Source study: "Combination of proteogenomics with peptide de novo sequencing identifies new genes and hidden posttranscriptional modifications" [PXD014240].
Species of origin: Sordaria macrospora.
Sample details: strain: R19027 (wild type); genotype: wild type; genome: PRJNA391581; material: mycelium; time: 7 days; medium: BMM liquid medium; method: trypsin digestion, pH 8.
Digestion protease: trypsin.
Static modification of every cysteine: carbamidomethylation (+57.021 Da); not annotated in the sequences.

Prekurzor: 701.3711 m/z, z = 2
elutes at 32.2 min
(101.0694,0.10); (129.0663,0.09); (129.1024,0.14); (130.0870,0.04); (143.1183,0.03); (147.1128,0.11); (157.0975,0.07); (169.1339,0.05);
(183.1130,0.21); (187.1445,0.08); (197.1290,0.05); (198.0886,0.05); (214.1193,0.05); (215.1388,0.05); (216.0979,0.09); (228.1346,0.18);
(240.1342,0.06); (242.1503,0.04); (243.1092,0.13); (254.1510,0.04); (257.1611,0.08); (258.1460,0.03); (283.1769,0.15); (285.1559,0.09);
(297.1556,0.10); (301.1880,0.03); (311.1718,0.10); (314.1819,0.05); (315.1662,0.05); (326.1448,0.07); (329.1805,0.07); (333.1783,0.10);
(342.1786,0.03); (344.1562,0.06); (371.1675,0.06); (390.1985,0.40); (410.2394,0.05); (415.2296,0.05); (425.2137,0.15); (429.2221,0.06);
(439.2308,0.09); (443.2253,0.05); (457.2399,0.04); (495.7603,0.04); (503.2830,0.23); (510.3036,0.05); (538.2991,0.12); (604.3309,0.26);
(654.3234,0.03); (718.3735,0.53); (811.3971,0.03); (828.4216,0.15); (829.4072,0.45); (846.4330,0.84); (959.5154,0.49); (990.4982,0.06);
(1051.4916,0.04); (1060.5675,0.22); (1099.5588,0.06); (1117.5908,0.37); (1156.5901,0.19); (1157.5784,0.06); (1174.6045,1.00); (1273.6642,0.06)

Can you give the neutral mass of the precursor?
Taking the proton mass 1.00728 off the m/z and then multiplying by 2 gives 1400.728 Da.

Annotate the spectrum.
1174.60 y12, 846.43 y8, 718.37 y7, 959.52 y9, 829.41 y8-NH3, 390.20 y4, 1117.59 y11, 604.33 y6, 503.28 y5, 1060.57 y10, 1156.59 y12-H2O, 228.13 b3, 425.21 b6-H2O, 828.42 y8-H2O, 129.10 y1-H2O, 243.11 int QN, 538.30 b7-H2O, 147.11 y1, 101.07 a2, 311.17 int NTL-H2O, 333.18 y3, 216.10 int NT, 129.07 b2, 285.16 b4, 187.14 int TI-CO, 257.16 a4, 157.10 int VG, 326.14 int QNT-H2O, 329.18 int NTL, 344.16 int QNT, 1157.58 y12-NH3, 214.12 int VGG, 314.18 a5, 415.23 a6, 215.14 int TI, 198.09 int NT-H2O, 443.23 b6, 197.13 int TI-H2O, 315.17 y3-H2O, 130.09 y1-NH3, 242.15 int IQ, 457.24 int TIQN, 342.18 b5, 258.15 y2-H2O

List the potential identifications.
GAVGGTIQNTLGGEK
Probability: 0.99